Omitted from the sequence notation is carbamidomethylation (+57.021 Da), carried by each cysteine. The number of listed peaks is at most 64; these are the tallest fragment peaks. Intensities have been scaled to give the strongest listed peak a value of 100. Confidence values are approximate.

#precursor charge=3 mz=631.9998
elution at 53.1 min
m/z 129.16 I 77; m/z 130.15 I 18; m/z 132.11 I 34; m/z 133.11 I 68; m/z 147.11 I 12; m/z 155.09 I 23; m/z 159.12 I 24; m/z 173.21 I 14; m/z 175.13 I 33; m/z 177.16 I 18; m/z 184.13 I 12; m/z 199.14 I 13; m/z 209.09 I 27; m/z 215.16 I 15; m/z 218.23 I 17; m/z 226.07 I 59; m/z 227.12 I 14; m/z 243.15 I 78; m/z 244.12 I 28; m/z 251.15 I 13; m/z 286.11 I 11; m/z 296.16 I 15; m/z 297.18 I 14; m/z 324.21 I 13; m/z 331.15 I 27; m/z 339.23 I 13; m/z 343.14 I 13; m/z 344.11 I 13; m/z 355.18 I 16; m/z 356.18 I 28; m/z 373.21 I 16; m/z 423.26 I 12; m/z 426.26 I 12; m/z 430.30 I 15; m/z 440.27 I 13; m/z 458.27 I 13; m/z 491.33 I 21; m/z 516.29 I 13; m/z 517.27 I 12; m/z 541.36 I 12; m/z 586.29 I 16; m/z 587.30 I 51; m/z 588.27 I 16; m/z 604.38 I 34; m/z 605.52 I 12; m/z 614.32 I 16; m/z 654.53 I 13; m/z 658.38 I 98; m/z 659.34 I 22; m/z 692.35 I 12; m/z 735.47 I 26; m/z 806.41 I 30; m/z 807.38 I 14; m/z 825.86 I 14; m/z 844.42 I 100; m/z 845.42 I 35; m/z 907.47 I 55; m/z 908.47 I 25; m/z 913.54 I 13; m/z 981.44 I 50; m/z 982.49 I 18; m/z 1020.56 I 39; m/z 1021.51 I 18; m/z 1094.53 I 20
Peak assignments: 175.13 is y1 +R, 516.29 is y4 +INN, 587.30 is y5 +A, 658.38 is y6 +A, 844.42 is y7 +W, 981.44 is y8 +H, 491.33 is y8²⁺, 1094.53 is y9 +L, 604.38 is y10²⁺ +L, 825.86 is y14²⁺, 373.21 is b3 +DKE, 586.29 is b5 +NV, 913.54 is b8 +TLL, 654.53 is b11²⁺ +HWA, 226.07 is b2-H2O, 355.18 is b3-H2O, 356.18 is b3-NH3, 159.12 is W immonium, 588.27 is y5 isotope, 845.42 is y7 isotope, 982.49 is y8 isotope
Possible sequences:
1) DKENVTLLHWAAINNR [very high, 99%]
Modifications: none
Theoretical neutral mass: 1892.9857 Da
Precursor mass error: -4.3 ppm
Share of listed intensity explained: 42%
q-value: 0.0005
Peptide ends: one end was not made by the enzyme
Residues whose order the peaks leave open: D1-K2, N4-V5, I13-N15

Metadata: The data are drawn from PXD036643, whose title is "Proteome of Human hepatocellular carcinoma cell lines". The sample material stems from Homo sapiens. Recorded for this sample: run type: fraction series; strain: HCCLM3; material: cultured cells; health: hepatocellular carcinoma; medium: DMEM with 10% fetal bovine serum; extract: whole-cell lysate tryptic peptides, high-pH reversed-phase fractionated; fraction: 6. Proteins were digested with trypsin. Fragment spectra were generated by HCD and measured on Q Exactive HF. Fragment tolerance: 0.5 m/z.